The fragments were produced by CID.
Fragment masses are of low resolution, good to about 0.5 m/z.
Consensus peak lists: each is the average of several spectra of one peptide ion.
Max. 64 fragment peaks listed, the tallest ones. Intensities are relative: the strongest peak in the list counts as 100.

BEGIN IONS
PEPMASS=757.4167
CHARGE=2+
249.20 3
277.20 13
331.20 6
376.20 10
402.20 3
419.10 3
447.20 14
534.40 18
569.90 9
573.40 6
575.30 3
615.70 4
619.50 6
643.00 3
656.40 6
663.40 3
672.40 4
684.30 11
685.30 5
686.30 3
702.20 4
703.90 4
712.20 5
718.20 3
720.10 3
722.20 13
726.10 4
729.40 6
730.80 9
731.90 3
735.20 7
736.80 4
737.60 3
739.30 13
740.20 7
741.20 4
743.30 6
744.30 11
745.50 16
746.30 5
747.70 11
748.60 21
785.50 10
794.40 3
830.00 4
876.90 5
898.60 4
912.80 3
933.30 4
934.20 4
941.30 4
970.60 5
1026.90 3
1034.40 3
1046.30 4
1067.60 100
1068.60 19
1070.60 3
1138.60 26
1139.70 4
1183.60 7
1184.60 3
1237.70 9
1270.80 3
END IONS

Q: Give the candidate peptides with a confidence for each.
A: FEVAPGQIVELSPK (99%)

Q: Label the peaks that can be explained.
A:
* 249.20 = a2
* 277.20 = b2
* 331.20 = y3
* 376.20 = b3
* 447.20 = b4
* 534.40 = y10 2+
* 569.90 = y11 2+
* 573.40 = y5
* 619.50 = y12 2+
* 672.40 = y6
* 729.40 = b7
* 748.60 = prec-H2O 2+
* 785.50 = y7
* 970.60 = y9
* 1067.60 = y10
* 1068.60 = y10 iso1
* 1070.60 = b10
* 1138.60 = y11
* 1139.70 = y11 iso1
* 1183.60 = b11
* 1184.60 = b11 iso1
* 1237.70 = y12
* 1270.80 = b12

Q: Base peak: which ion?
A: That's y10 at m/z 1067.60, in other words the last 10 residues (PGQIVELSPK), charge 1+.

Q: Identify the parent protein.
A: Mitochondrial Rho GTPase 1 (gem1, O59781), residues 291 to 304.

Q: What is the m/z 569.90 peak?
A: m/z 569.90 is assigned as y11 2+, that is, the last 11 residues (APGQIVELSPK), charge 2+.